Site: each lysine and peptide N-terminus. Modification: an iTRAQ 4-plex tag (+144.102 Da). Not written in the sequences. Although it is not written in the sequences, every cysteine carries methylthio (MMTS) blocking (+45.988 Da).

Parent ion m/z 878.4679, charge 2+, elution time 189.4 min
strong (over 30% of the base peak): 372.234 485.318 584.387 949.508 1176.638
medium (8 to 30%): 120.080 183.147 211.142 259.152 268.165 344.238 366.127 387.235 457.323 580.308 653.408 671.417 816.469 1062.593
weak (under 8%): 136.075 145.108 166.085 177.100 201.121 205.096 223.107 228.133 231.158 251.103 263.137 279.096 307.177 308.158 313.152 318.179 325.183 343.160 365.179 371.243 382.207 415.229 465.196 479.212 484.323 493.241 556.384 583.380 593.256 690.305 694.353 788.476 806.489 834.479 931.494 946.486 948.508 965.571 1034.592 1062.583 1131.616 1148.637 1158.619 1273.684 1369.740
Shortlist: {"NLLVSYDINPLGFF": 0.99}
PTMs: only the fixed ones
Chemical formula: C82[13C]3H126N17[15N]O22
Calculated monoisotopic mass: 1754.9365 Da
Explained intensity: 91%
Bonds covered: 12 of 13
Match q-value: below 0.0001
Residues whose order the peaks leave open: L11-G12
Peaks accounted for: 166.085 (y1), 313.152 (y2), 580.308 (y5), 694.353 (y6), 259.152 (b1), 372.234 (b2), 485.318 (b3), 584.387 (b4), 671.417 (b5), 834.479 (b6), 949.508 (b7), 1062.593 (b8), 1176.638 (b9), 1273.684 (b10), 653.408 (b5-H2O), 816.469 (b6-H2O), 931.494 (b7-H2O), 1158.619 (b9-H2O), 1369.740 (b11-NH3), 231.158 (a1), 344.238 (a2), 457.323 (a3), 806.489 (a6), 1034.592 (a8), 1148.637 (a9), 177.100 (int(GF-CO)), 183.147 (int(PL-CO)), 205.096 (int(GF)), 211.142 (int(PL)), 223.107 (int(SY-CO)), 228.133 (int(IN)), 251.103 (int(SY)), 268.165 (int(PLG)), 279.096 (int(YD)), 318.179 (int(LGF)), 325.183 (int(INP)), 343.160 (int(DIN)), 366.127 (int(SYD)), 382.207 (int(NPLG)), 415.229 (int(PLGF)), 465.196 (int(VSYD)), 479.212 (int(SYDI)), 120.080 (Imm-F), 136.075 (Imm-Y), 145.108 (whole tag)

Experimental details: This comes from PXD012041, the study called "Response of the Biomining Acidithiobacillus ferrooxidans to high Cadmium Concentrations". The analysed material came from Acidithiobacillus ferrooxidans ATCC 53993. Sample conditions: strain: ATCC 53993; material: cells; itraq mix: control (114), adapted to 100 mM CdSO4 (115), 60 min shock in 75 mM CdSO4 (116). Proteins were proteolysed with trypsin. Instrument used: TripleTOF 5600.